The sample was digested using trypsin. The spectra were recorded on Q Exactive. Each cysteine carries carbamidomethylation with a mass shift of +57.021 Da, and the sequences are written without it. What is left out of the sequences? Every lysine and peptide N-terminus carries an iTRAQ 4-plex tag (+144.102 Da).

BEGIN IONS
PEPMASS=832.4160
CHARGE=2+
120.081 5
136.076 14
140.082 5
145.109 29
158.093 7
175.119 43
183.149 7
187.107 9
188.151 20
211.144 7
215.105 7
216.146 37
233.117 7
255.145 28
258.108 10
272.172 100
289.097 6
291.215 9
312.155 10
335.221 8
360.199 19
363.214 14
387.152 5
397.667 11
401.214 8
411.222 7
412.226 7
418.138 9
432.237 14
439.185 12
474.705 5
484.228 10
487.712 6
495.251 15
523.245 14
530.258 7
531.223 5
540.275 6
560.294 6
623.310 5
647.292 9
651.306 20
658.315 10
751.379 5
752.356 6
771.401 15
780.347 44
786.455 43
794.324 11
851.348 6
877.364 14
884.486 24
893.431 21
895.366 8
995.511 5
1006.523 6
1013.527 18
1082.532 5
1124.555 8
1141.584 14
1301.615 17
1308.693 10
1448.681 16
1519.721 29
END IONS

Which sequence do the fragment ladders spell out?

The precursor ion at m/z 832.4160 carries charge 2+, so its neutral mass is 1662.817 Da.

Series: y; read from: C-terminus; start: water plus a proton (19.018):
y1 175.119: +156.101 = R
y2 272.172: +97.053 = P
y3 401.214: +129.042 = E
y4 530.258: +129.044 = E
y5 658.315: +128.057 = Q
y6 771.401: +113.086 = L/I
y7 884.486: +113.085 = L/I
y8 1013.527: +129.041 = E
y9 1141.584: +128.057 = Q
y10 1301.615: +160.031 = C(+57.02)
y11 1448.681: +147.066 = F
Spacing between the final y ion and MH+: 215.14 = A with the terminal +144.10

b series | from N-terminus | start H+ (1.007):
b1 216.146: +215.139 = A with the terminal +144.10
b2 363.214: +147.068 = F
b3 523.245: +160.031 = C(+57.02)
b4 651.306: +128.061 = Q
b5 780.347: +129.041 = E
b6 893.431: +113.084 = L/I
b7 1006.523: +113.092 = L/I

AFCQELLQEEPR is the matched peptide, and its calculated mass is 1662.816 Da. Telling L from I takes more than these masses.

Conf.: secure
Ion assignments: 120.08 -> immonium F; 145.11 -> cleaved tag; 158.09 -> y1-NH3+; 175.12 -> y1+; 188.15 -> a1+; 216.15 -> b1+; 255.15 -> y2-NH3+; 258.11 -> QE internal; 272.17 -> y2+; 289.10 -> CQ internal; 335.22 -> a2+; 363.21 -> b2+; 387.15 -> QEE internal; 401.21 -> y3+; 418.14 -> CQE internal; 495.25 -> a3+; 523.25 -> b3+; 530.26 -> y4+; 531.22 -> CQEL internal; 623.31 -> a4+; 651.31 -> b4+; 658.32 -> y5+; 752.36 -> a5+; 771.40 -> y6+; 780.35 -> b5+; 884.49 -> y7+; 893.43 -> b6+; 995.51 -> y8-H2O+; 1006.52 -> b7+; 1013.53 -> y8+; 1124.56 -> y9-NH3+; 1141.58 -> y9+; 1301.62 -> y10+; 1448.68 -> y11+